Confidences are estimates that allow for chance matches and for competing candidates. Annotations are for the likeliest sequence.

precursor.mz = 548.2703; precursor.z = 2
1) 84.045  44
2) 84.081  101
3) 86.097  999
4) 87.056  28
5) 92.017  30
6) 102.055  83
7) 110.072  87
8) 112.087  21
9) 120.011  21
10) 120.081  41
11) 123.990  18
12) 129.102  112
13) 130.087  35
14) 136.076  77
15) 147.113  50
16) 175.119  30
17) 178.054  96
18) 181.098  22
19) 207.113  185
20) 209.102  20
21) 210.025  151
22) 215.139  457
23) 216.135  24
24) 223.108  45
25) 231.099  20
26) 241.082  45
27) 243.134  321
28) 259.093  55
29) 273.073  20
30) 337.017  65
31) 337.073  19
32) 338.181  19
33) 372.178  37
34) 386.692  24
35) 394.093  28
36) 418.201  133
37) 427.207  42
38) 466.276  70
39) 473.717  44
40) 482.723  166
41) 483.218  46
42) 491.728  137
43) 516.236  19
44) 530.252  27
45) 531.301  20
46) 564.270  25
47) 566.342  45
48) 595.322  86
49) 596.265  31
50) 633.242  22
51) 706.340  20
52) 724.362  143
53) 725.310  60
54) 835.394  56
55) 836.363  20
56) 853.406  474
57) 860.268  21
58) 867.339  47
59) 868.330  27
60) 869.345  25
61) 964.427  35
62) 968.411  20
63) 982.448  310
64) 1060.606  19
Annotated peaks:
147.113 → y1
466.276 → y3
595.322 → y4
724.362 → y5
853.406 → y6
427.207 → y6^2+
982.448 → y7
491.728 → y7^2+
243.134 → b2
372.178 → b3
129.102 → y1-H2O
130.087 → y1-NH3
835.394 → y6-H2O
418.201 → y6-H2O^2+
964.427 → y7-H2O
482.723 → y7-H2O^2+
215.139 → a2
231.099 → internal EE-CO
241.082 → internal EE-H2O
259.093 → internal EE
84.045 → Imm-E-H2O
84.081 → Imm-K-NH3
86.097 → Imm-L/I
102.055 → Imm-E
112.087 → Imm-R-NH3
136.076 → Imm-Y
Possible sequences:
  IEEEEYRK	confident
Modified residues: none
Molecular formula: C47H74N12O18
Monoisotopic mass: 1094.5244 Da
Share of listed intensity explained: 73%
Precursor neutral mass: 1094.526 Da
Specificity: one end was not made by the enzyme

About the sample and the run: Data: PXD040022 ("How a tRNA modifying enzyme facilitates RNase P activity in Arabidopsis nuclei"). Species: Nicotiana benthamiana. Experimental condition: material: leaves; extract: immunoprecipitation. Enzymatic digestion was performed using trypsin. Instrument: Q Exactive.